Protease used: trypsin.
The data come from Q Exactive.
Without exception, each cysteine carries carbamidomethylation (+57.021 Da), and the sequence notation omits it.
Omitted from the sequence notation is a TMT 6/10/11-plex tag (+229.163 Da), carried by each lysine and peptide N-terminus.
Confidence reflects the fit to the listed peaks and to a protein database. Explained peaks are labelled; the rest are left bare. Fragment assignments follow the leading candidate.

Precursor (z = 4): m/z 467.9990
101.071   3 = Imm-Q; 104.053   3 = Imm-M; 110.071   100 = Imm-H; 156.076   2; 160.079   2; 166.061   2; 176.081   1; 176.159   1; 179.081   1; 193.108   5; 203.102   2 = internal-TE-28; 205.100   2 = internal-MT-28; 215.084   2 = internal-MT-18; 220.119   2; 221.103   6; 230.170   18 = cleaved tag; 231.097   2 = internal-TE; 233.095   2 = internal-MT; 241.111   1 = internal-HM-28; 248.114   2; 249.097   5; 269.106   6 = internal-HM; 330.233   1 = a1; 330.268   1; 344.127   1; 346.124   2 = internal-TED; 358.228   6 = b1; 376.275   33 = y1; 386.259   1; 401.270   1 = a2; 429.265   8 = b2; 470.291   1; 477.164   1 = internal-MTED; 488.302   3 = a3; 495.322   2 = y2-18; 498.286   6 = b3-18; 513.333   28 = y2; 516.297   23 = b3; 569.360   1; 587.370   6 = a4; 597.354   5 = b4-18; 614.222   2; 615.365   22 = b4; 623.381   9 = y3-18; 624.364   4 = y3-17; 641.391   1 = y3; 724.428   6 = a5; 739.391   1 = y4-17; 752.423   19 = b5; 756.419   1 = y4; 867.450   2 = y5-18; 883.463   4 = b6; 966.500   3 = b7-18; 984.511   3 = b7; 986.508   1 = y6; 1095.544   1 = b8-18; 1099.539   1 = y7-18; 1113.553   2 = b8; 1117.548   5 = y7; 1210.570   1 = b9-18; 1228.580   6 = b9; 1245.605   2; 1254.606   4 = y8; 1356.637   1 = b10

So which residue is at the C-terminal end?
Lysine, i.e. K.

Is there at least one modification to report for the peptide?
No, none to report.

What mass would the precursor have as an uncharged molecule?
In daltons, 1867.967, from (m/z − 1.00728) × 4.

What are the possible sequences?
QASVHMTEDQHK
Certainty: confident

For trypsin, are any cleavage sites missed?
No site was missed.

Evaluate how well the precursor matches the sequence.
The expected m/z is 467.9977, making the error +2.8 ppm.

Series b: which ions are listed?
b1, b2, b3, b4, b5, b6, b7, b8, b9 and b10.

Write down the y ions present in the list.
y1, y2, y3, y4, y6, y7 and y8.